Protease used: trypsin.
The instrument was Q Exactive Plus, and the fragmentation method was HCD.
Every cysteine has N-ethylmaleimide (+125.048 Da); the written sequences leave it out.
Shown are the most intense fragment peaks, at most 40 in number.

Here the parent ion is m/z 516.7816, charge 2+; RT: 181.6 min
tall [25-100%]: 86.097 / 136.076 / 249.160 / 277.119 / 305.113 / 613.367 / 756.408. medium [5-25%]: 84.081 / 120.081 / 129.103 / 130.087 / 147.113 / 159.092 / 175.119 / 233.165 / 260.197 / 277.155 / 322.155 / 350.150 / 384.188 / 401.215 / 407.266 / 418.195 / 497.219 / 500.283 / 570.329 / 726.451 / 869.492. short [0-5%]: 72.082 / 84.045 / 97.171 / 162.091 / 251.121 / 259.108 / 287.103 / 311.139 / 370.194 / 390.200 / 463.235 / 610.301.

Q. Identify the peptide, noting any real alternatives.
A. YIWYFIK
Est. probability: 0.99

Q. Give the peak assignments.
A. imm(K-NH3) 84.081, imm(L/I) 86.097, imm(F) 120.081, y1-H2O 129.103, y1-NH3 130.087, imm(Y) 136.076, y1 147.113, imm(W) 159.092, a2 249.160, y2 260.197, b2 277.155, int(YF) 311.139, int(WY-CO) 322.155, int(WY) 350.150, y5-NH3 2+ 370.194, y3 407.266, b3 463.235, int(WYF) 497.219, y4 570.329, int(IWYF) 610.301, y5 756.408, y6 869.492

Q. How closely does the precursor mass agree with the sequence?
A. m/z calculated: 516.7813. Resulting error: +0.6 ppm.

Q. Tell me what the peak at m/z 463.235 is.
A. The ion at m/z 463.235 is b3, corresponding to the first 3 residues (YIW), charge 1+.